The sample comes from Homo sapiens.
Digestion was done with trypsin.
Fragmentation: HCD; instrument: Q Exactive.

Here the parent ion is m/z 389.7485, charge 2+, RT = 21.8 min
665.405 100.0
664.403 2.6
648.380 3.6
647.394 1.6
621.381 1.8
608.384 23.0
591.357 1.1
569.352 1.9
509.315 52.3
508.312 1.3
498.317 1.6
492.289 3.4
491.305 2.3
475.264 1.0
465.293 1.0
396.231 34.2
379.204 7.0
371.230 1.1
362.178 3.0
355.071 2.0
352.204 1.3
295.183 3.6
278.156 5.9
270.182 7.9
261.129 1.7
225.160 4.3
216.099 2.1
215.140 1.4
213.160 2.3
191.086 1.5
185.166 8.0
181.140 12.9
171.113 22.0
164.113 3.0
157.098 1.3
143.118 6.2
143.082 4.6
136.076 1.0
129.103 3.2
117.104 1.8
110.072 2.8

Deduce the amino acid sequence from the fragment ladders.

For precursor m/z 389.7485 and charge 2+: neutral mass 777.482 Da.

Beginning at water plus a proton (19.018), read the y ions from the C-terminus:
y1 181.140: +162.122 = R(+6.02)
y2 295.183: +114.043 = N
y3 396.231: +101.048 = T
y4 509.315: +113.084 = L/I
y5 608.384: +99.069 = V
y6 665.405: +57.021 = G
Subtract the last y ion from the whole peptide (MH+): 113.08 = L/I

b series from the N-terminal end, starting value H+ (1.007):
b2 171.113: +170.106 = a mass that would fit A + V, or G + L/I
b3 270.182: +99.069 = V

Peptide match IGVITNR(+6.02); calc. mass 777.480 Da. The steps do not tell L from I, so the letters chosen there are not shown by the ladders.

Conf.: 0.99
Assignments:
ion	m/z
y_6	665.405
y_4	509.315
y_3	396.231
y_5	608.384
b_2	171.113
y_1	181.140
VI-CO internal	185.166
b_3	270.182
y_3-NH3	379.204
a_2	143.118
y_2-NH3	278.156
y_2	295.183
y_6-NH3	648.380
y_4-NH3	492.289
GV-CO internal	129.103
y_1-NH3	164.113
VI internal	213.160
y_4-H2O	491.305
TN internal	216.099
y_6-H2O	647.394
IT internal	215.140
GV internal	157.098
GVIT internal	371.230
y_5-NH3	591.357